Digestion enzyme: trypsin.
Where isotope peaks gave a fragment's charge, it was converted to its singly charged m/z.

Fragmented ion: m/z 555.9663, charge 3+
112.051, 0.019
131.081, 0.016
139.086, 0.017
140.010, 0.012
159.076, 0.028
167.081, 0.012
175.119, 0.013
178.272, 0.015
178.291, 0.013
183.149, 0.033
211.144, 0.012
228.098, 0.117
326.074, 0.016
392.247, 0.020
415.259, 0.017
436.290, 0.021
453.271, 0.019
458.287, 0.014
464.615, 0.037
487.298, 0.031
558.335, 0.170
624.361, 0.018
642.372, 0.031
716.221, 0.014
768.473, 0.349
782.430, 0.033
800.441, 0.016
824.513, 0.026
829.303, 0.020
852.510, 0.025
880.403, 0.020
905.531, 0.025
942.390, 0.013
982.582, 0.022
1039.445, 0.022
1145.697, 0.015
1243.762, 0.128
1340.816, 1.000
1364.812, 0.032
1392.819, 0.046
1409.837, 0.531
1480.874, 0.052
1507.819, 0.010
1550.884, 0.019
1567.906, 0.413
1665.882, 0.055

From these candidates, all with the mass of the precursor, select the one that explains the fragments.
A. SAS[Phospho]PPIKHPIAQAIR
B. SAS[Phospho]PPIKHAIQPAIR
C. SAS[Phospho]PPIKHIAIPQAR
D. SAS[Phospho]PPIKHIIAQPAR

Select A (SAS[Phospho]PPIKHPIAQAIR).

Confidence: fairly confident, 95%
Fragment annotation: 131.081 (a2), 159.076 (b2), 175.119 (y1), 183.149 (PI-CO internal), 211.144 (PI internal), 228.098 (b3-H3PO4), 326.074 (b3), 436.290 (PPIK internal), 453.271 (y8++), 487.298 (y4), 558.335 (y5), 768.473 (y7), 800.441 (b8-H3PO4), 880.403 (b8-H2O), 905.531 (y8), 1243.762 (y11), 1340.816 (y12), 1409.837 (y13-H3PO4), 1480.874 (y14-H3PO4), 1507.819 (y13), 1665.882 (p)